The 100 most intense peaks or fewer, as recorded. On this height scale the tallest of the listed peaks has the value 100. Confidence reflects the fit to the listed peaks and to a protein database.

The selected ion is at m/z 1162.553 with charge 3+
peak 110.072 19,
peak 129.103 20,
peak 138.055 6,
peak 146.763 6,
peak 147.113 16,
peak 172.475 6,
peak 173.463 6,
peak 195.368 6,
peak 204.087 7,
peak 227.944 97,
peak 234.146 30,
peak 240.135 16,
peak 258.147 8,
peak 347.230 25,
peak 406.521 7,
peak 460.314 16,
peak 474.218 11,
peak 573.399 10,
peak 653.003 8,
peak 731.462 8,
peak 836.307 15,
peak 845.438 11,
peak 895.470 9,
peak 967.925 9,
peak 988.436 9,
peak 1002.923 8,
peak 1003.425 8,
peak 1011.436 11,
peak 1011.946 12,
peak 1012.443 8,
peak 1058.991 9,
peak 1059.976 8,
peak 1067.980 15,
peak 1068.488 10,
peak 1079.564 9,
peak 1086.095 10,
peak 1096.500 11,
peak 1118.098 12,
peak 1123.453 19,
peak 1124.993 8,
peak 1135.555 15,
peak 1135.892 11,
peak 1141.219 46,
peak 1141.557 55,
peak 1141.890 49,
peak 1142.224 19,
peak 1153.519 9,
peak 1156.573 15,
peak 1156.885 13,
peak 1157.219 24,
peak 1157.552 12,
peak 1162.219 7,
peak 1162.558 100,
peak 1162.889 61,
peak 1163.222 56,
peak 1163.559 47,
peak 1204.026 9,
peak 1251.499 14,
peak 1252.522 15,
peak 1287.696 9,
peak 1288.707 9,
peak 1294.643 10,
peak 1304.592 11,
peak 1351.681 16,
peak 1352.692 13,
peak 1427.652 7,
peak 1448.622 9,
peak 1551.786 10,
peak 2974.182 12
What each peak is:
- immonium H, 110.072
- y1-18, 129.103
- y1, 147.113
- y2, 234.146
- b2-18, 240.135
- b2, 258.147
- y3, 347.230
- y4, 460.314
- b4, 474.218
- y5, 573.399
- y7, 731.462
- b7, 836.307
- y19(2+), 895.470
- b16(2+), 967.925
- b17-17(2+), 1002.923
- b17-17(2+) iso1, 1003.425
- b17(2+), 1011.436
- b17(2+) iso1, 1011.946
- b17(2+) iso2, 1012.443
- b18-18(2+), 1058.991
- b18(2+), 1067.980
- b18(2+) iso1, 1068.488
- y11, 1079.564
- b19(2+), 1096.500
- y23(2+), 1118.098
- b9, 1123.453
- b20(2+), 1124.993
- precursor-64(3+), 1141.219
- precursor-64(3+) iso1, 1141.557
- precursor-64(3+) iso2, 1141.890
- precursor-64(3+) iso3, 1142.224
- b21(2+), 1153.519
- precursor-17(3+), 1156.885
- precursor-17(3+) iso1, 1157.219
- precursor-17(3+) iso2, 1157.552
- precursor(3+), 1162.558
- precursor(3+) iso1, 1162.889
- precursor(3+) iso2, 1163.222
- precursor(3+) iso3, 1163.559
- b22(2+), 1204.026
- b10, 1251.499
- y15-64, 1287.696
- y15-64 iso1, 1288.707
- y14, 1294.643
- b25(2+), 1304.592
- y15, 1351.681
- y15 iso1, 1352.692
- b28-17(2+), 1448.622
- y17, 1551.786
Peptide call: KESESC[Carbamidomethyl]DC[Propionamide]LQGFQLTHSLGGGTGSGM[Oxidation]GTLLISK [75%]
Neutral mass: 3484.637 Da

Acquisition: The study covers Mus musculus and Heterocephalus glaber. Peptides were produced with trypsin as the protease. Spectra were acquired by HCD fragmentation; the instrument was Orbitrap Exploris 480.